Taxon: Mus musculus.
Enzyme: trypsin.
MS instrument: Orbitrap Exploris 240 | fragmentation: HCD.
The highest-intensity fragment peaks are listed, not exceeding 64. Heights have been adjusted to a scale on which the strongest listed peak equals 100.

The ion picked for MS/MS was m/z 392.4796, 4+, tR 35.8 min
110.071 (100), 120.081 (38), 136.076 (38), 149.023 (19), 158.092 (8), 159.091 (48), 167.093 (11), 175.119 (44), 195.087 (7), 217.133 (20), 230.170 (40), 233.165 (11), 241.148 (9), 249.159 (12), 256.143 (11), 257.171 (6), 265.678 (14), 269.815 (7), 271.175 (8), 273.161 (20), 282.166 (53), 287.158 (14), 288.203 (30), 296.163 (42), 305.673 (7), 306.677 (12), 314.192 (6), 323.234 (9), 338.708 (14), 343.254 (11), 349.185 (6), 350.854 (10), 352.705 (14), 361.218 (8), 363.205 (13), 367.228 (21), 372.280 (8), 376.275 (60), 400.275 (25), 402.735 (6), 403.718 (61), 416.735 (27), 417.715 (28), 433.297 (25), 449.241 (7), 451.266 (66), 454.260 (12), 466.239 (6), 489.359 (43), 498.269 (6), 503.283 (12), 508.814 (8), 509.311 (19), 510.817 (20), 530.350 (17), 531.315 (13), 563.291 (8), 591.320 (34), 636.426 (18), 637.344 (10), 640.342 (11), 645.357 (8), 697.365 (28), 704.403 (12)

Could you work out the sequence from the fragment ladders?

The precursor has m/z 392.4796 and charge 4+, which gives a neutral mass of 1565.889 Da.

y ladder from the C-terminus, baseline water + proton = 19.018:
y1 376.275: +357.257 = K(+229.16)
y2 489.359: +113.084 = L/I
y3 636.426: +147.067 = F
Whole peptide (MH+) minus the last y ion: 930.47 = an open gap

The b-ion series, read from the N-terminus, with a start of 1.007 (one proton):
b1 343.254: +342.247 = L/I with the terminal +229.16
b2 503.283: +160.029 = C(+57.02)
b3 640.342: +137.059 = H
b4 697.365: +57.023 = G

Between the cleavages of b 697.365 and y 636.426, by the precursor mass: 234.11 = a gap consistent with A + Y, or F + S, or H + P

Together the steps give [+229.1629]-LC[+57.0215]HG[234.11 Da]FLK[+229.1629], with each open stretch written as its mass. Leu and Ile weigh the same, so both are written L.

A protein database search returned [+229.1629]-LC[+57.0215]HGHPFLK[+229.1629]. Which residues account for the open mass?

The gap of 234.11 is HP, calculated 234.112.
Calculated mass 1565.891 Da; observed 1565.889 Da.

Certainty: 99%
Identified fragments: imm. H = 110.071; imm. F = 120.081; tag ion = 230.170; b1 = 343.254; b4^2+ = 349.185; y1 = 376.275; b5^2+ = 417.715; b6^2+ = 466.239; y2 = 489.359; b2 = 503.283; y3 = 636.426; b3 = 640.342; b4 = 697.365